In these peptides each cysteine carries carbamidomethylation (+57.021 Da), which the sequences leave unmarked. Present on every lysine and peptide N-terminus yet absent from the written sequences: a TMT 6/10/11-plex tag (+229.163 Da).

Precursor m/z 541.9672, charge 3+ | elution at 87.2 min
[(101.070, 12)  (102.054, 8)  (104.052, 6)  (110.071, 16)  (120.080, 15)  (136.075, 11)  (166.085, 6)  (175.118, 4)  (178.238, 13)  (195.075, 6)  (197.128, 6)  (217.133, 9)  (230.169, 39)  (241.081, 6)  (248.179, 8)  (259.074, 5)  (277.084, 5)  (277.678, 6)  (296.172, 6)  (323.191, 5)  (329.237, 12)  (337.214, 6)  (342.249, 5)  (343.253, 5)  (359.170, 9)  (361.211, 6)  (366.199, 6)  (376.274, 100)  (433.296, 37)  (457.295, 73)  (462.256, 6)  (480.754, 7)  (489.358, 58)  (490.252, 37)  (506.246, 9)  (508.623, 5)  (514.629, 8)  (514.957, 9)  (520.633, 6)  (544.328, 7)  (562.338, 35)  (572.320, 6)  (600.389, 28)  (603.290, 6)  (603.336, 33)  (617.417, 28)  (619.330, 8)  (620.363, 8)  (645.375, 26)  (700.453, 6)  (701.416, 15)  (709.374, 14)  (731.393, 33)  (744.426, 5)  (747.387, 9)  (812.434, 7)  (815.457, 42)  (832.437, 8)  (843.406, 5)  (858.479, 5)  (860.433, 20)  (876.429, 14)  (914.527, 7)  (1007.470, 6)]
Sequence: MELQEM(ox)QLK, possible or MEIQEM(ox)QLK, possible
Fragment ions for the leading candidate: imm. Q 101.070, imm. E 102.054, imm. M 104.052, cleaved tag 230.169, b1 361.211, y1 376.274, a2 462.256, y2 489.358, b2 490.252, precursor-CH4SO^3+ 520.633, y3-NH3 600.389, b3 603.336, y3 617.417, y4-CH4SO 700.453, b4 731.393, a5 832.437, b5-NH3 843.406, b5 860.433, b6 1007.470

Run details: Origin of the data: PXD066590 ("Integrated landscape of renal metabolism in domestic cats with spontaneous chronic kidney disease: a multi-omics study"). organism=Felis catus. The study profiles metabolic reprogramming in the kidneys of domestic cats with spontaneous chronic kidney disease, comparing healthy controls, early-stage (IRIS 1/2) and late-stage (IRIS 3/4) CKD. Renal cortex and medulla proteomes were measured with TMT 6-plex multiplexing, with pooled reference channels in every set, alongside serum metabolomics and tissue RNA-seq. Sample conditions: material: kidney cortex. The proteins were cleaved with trypsin. Analysis was carried out on Orbitrap Fusion Lumos.